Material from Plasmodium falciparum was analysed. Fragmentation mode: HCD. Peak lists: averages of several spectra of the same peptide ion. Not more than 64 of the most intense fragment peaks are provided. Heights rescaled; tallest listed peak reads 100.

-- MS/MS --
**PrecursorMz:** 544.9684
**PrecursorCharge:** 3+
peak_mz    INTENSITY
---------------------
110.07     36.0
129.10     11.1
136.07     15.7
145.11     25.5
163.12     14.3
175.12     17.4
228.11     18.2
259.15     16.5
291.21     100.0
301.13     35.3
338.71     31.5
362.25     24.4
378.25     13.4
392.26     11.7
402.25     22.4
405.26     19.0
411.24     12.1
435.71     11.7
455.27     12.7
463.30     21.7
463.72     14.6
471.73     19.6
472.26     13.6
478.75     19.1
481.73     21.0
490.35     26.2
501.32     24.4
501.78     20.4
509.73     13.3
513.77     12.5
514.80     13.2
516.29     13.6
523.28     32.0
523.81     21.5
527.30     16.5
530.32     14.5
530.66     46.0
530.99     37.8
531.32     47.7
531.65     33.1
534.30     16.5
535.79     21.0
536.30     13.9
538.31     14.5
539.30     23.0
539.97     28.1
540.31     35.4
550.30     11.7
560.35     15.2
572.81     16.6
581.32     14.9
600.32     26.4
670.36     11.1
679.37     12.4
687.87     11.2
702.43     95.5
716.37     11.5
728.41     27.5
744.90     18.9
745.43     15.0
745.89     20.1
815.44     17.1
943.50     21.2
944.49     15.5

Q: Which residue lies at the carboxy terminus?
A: K, that is, lysine.

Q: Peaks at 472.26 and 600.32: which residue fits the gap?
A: The step is 128.06; glutamine (Q) has residue mass 128.06 and matches it.

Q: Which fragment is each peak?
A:
* 291.21 = y1
* 338.71 = y4(2+)
* 581.32 = y8(2+)
* 687.87 = y10(2+)
* 259.15 = b1
* 472.26 = b3
* 600.32 = b4
* 572.81 = y8-NH3(2+)
* 679.37 = y10-NH3(2+)
* 539.30 = p-NH3(3+)
* 145.11 = tag ion

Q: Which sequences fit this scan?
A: [iTRAQ4plex]-NNVQIEDTQRK[iTRAQ4plex]
Est. probability: 0.99
Other possibilities: none

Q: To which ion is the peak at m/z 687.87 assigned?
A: What appears at m/z 687.87 is y10(2+), namely the last 10 residues (NVQIEDTQRK), charge 2+.

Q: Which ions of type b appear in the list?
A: b1, b3 and b4.